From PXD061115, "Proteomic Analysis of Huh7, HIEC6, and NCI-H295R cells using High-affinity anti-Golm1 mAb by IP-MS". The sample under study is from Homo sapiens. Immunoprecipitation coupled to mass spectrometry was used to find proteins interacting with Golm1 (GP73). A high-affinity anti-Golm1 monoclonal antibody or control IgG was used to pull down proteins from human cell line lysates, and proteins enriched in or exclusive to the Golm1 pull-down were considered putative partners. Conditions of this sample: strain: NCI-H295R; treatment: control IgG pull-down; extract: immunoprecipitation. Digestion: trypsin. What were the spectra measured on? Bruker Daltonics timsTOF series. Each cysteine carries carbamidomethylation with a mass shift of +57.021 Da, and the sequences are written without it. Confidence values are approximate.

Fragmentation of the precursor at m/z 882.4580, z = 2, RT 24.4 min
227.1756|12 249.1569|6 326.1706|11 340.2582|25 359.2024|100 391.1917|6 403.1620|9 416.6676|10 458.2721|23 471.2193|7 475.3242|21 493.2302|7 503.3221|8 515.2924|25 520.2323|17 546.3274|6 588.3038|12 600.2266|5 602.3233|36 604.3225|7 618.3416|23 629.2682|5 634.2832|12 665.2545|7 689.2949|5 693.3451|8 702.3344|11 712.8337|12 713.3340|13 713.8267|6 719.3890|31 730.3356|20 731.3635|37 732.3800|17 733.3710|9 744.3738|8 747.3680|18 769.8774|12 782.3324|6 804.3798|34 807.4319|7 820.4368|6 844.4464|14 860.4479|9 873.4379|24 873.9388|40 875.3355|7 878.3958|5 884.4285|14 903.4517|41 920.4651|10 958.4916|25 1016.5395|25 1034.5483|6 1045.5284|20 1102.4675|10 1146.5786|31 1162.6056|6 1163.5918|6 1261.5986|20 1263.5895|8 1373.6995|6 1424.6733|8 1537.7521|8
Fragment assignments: no ion series assigned
Peptide matches: unknown